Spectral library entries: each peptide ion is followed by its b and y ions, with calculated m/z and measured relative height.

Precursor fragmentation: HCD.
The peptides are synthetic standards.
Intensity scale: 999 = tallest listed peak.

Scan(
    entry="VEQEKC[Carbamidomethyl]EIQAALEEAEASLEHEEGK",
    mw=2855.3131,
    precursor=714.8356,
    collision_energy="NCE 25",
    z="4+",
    mz=np.array([1199.554, 1016.472, 999.474, 977.474, 929.430, 928.437, 920.932, 919.755, 903.388, 876.741, 856.902, 841.405, 834.055, 821.384, 791.041, 785.865, 764.869, 748.343, 729.323, 728.321, 700.348, 664.802, 651.985, 643.806, 614.290, 608.287, 599.278, 572.769, 571.604, 564.762, 547.925, 524.246, 508.740, 500.241, 486.219, 462.219, 452.197, 357.177, 333.177, 229.118, 204.134, 147.113]),
    relInt=np.array([63, 211, 104, 65, 53, 104, 537, 74, 355, 408, 999, 53, 117, 775, 87, 727, 37, 38, 714, 61, 130, 307, 70, 315, 173, 634, 98, 415, 46, 85, 41, 65, 171, 73, 105, 46, 240, 96, 42, 495, 107, 86]),
    ion=["y11", "b8", "y9", "y18^2", "b16^2", "y8", "y17^2", "y24^3", "b7", "y23^3", "y16^2", "y7", "y22^3", "y15^2", "y21^3", "y14^2", "b13^2", "y20^3", "y13^2", "y6", "b12^2", "y12^2", "y18^3", "b11^2", "y17^3", "b10^2", "y5", "b9^2", "y16^3", "y10^2", "y15^3", "y14^3", "b8^2", "y9^2", "b4", "y4", "b7^2", "b3", "y3", "b2", "y2", "y1"]
)

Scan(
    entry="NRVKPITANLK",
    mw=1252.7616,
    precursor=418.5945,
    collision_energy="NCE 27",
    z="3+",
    mz=np.array([994.579, 880.536, 809.499, 756.461, 708.452, 659.409, 595.367, 554.335, 546.325, 498.315, 497.793, 492.316, 445.277, 442.782, 440.772, 405.253, 378.734, 374.240, 370.220, 354.729, 298.187, 273.666, 271.151, 260.197, 249.661, 147.113]),
    relInt=np.array([16, 12, 3, 212, 24, 219, 4, 88, 999, 887, 105, 7, 225, 18, 65, 47, 689, 105, 264, 393, 615, 23, 228, 92, 45, 263]),
    ion=["b9", "b8", "b7", "y7", "b6", "y6", "b5", "b10^2", "y5", "b4", "b9^2", "y9^2", "y4", "y8^2", "b8^2", "b7^2", "y7^2", "y3", "b3", "b6^2", "b5^2", "y5^2", "b2", "y2", "b4^2", "y1"]
)

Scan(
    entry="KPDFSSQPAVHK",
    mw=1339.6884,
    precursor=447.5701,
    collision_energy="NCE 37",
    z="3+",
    mz=np.array([1115.548, 853.453, 790.373, 766.421, 662.314, 575.282, 558.278, 551.330, 529.269, 488.250, 454.277, 383.240, 341.182, 288.145, 284.172, 276.169, 226.155, 147.113]),
    relInt=np.array([13, 15, 86, 12, 350, 390, 122, 904, 49, 370, 320, 242, 217, 39, 999, 135, 217, 198]),
    ion=["y10", "y8", "b7", "y7", "b6", "b5", "y10^2", "y5", "b10^2", "b4", "y4", "y3", "b3", "b5^2", "y2", "y5^2", "b2", "y1"]
)

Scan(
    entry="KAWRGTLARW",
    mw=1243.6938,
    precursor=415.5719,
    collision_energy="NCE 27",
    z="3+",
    mz=np.array([703.389, 646.367, 558.807, 545.319, 523.288, 520.809, 442.759, 432.235, 430.248, 407.240, 361.198, 300.174, 273.163, 271.664, 205.097, 200.139]),
    relInt=np.array([15, 5, 999, 19, 253, 6, 3, 24, 40, 5, 3, 1, 2, 2, 51, 4]),
    ion=["y6", "y5", "y9^2", "y4", "y8^2", "b9^2", "b8^2", "y3", "y7^2", "b7^2", "y2", "b5^2", "y4^2", "b4^2", "y1", "b2"]
)

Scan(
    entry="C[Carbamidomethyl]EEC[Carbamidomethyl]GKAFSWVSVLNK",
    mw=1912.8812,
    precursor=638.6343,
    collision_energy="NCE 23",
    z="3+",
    mz=np.array([1255.487, 1079.588, 1069.408, 982.376, 932.520, 884.395, 877.433, 845.488, 835.307, 812.911, 764.270, 748.390, 721.297, 677.781, 668.375, 659.409, 639.864, 636.175, 628.247, 579.154, 560.340, 535.208, 491.691, 473.308, 466.764, 423.248, 419.123, 418.157, 382.639, 374.240, 330.208, 290.081, 261.156, 147.113]),
    relInt=np.array([61, 76, 152, 141, 311, 33, 79, 289, 102, 683, 51, 278, 45, 262, 112, 683, 28, 40, 351, 85, 999, 199, 124, 118, 101, 147, 164, 127, 52, 113, 94, 371, 183, 67]),
    ion=["b10", "y9", "b9", "b8", "y8", "b15^2", "y15^2", "y7", "b7", "y14^2", "b6", "y13^2", "b12^2", "b11^2", "y12^2", "y6", "y11^2", "b5", "b10^2", "b4", "y5", "b9^2", "b8^2", "y4", "y8^2", "y7^2", "b3", "b7^2", "b6^2", "y3", "y6^2", "b2", "y2", "y1"]
)

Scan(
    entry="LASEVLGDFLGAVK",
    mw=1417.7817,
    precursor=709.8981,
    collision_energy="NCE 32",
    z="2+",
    mz=np.array([1305.705, 1234.668, 1147.636, 1018.593, 919.525, 806.441, 749.419, 634.392, 613.356, 509.800, 500.271, 487.324, 460.266, 401.203, 374.240, 317.218, 272.160, 246.181, 185.128, 147.113]),
    relInt=np.array([71, 266, 82, 334, 898, 999, 118, 167, 23, 17, 167, 81, 31, 212, 190, 64, 117, 62, 301, 82]),
    ion=["y13", "y12", "y11", "y10", "y9", "y8", "y7", "y6", "b6", "y10^2", "b5", "y5", "y9^2", "b4", "y4", "y3", "b3", "y2", "b2", "y1"]
)

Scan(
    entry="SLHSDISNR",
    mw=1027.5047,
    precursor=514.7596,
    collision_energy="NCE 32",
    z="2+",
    mz=np.array([828.396, 740.357, 691.337, 604.305, 489.278, 414.702, 338.182, 175.119]),
    relInt=np.array([284, 75, 963, 112, 221, 999, 209, 153]),
    ion=["y7", "b7", "y6", "y5", "y4", "y7^2", "b3", "y1"]
)

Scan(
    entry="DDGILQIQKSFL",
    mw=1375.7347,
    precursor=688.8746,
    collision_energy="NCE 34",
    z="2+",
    mz=np.array([1245.647, 1098.579, 1011.547, 976.583, 883.452, 863.499, 755.393, 735.440, 642.309, 622.356, 514.251, 494.297, 488.795, 401.167, 366.202, 288.083, 279.170, 231.061, 132.102]),
    relInt=np.array([10, 93, 12, 141, 19, 85, 61, 145, 93, 146, 103, 293, 10, 385, 16, 999, 148, 302, 100]),
    ion=["b11", "b10", "b9", "y8", "b8", "y7", "b7", "y6", "b6", "y5", "b5", "y4", "y8^2", "b4", "y3", "b3", "y2", "b2", "y1"]
)